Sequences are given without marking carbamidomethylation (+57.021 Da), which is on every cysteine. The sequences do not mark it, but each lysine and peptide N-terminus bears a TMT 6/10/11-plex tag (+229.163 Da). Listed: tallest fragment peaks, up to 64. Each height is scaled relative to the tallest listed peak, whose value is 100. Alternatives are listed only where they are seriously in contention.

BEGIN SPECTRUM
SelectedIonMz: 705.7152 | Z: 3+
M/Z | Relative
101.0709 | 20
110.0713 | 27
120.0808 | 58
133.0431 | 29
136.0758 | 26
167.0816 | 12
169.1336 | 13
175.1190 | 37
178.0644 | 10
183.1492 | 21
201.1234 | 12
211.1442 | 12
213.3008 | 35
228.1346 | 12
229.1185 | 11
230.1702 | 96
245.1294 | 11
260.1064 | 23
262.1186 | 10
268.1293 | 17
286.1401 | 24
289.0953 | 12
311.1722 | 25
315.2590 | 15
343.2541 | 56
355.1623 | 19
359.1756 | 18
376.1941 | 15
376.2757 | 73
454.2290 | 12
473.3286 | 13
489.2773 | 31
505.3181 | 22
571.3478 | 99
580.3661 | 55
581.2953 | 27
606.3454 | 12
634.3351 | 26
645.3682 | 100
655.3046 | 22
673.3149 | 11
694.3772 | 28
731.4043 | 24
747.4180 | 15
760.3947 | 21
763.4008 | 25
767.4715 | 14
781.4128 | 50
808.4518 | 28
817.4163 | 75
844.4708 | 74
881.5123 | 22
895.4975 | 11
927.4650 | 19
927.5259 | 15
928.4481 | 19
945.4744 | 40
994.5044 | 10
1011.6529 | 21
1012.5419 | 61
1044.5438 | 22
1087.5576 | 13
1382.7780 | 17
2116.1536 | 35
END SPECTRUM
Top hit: IPMPVNFNEPLSMLQR
Match confidence: 99%
Mods: only the fixed ones; Formula: C92[13C]4H156N23[15N]O25S2; Mass error: +0.9 ppm; Cleavages seen: 9 of 15; Precursor neutral mass: 2114.124 Da
Marked peaks: 175.1190: y1; 634.3351: y5; 747.4180: y6; 844.4708: y7; 1087.5576: y9; 343.2541: b1; 571.3478: b3; 767.4715: b5; 881.5123: b6; 315.2590: a1; 311.1722: int PVN; 454.2290: int NEPL; 101.0709: imm Q; 120.0808: imm F; 230.1702: whole tag

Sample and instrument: Species: Homo sapiens. Conditions of this sample: material: esophageal biopsy; multiplexed: Barrett's esophagus, paired adjacent normal and non-Barrett's control biopsies. Protease used: trypsin. The data come from Q Exactive HF-X. Fragment peaks have been charge-reduced to 1+ wherever their charge could be determined.